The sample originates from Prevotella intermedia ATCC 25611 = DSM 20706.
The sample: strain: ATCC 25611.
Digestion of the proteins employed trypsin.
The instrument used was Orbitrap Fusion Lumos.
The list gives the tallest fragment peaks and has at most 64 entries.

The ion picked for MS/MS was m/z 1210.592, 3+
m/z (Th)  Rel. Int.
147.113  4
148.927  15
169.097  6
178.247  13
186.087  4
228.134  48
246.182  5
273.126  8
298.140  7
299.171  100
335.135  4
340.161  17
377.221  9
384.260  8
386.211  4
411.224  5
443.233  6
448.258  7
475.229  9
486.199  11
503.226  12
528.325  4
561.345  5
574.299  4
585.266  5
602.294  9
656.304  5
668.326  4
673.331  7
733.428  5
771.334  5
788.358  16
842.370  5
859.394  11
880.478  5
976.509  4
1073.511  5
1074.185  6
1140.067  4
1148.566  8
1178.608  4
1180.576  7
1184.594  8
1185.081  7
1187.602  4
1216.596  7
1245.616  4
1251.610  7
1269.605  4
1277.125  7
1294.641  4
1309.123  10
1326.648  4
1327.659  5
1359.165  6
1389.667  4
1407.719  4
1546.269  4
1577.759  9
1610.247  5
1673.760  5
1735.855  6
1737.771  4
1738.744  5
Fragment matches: 147.11: y1, 228.13: b2, 246.18: y2, 298.14: PAE internal, 299.17: b3, 335.14: GNY internal, 340.16: PAGN internal, 377.22: y3, 411.22: PAEI internal, 448.26: y4, 503.23: PAGNY internal, 561.35: y5, 602.29: PAGNYV internal, 733.43: y7, 976.51: y9, 1148.57: y21-64^2, 1180.58: y21^2, 1251.61: y11, 1277.13: y24-64^2, 1309.12: y24^2, 1673.76: y15-64, 1737.77: y15
Best hit: INALPAGNYVADAPAEIIVDM(ox)SHM(ox)QNEATLAMVK (high)
PTMs: oxidation on M21 and oxidation on M24 | Elemental formula: C156H253N41O52S3 | Calculated monoisotopic mass: 3628.7575 Da | Intensity explained: 52% | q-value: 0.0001